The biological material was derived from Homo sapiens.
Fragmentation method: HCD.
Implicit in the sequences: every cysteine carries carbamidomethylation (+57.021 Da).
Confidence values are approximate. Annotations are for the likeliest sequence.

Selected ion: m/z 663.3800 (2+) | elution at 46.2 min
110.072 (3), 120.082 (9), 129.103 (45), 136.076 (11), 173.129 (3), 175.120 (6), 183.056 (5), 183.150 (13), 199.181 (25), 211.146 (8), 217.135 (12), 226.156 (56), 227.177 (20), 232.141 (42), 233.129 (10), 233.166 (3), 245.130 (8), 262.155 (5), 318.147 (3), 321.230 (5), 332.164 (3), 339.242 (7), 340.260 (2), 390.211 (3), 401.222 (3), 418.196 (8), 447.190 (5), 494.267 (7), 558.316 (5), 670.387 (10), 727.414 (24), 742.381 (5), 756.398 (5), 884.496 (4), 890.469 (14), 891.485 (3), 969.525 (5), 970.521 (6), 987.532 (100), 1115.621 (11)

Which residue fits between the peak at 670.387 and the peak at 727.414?
A residue mass of 57.021, that of glycine (G), matches the observed gap of 57.027.

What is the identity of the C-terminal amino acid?
R (arginine).

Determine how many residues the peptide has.
Peptide length = 12 residues.

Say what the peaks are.
imm Y (136.076); y1 (175.120); a2 (183.150); internal II-CO (199.181); b2 (211.146); internal PK (226.156); internal II (227.177); y2 (232.141); internal PYG (318.147); b3-H2O (321.230); b3 (339.242); y9²⁺ (494.267); y10²⁺ (558.316); y6 (670.387); y7 (727.414); y8 (890.469); y9 (987.532); y10 (1115.621)

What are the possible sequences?
#1 IPKPYGPIIN[Deamidated]GR, highly likely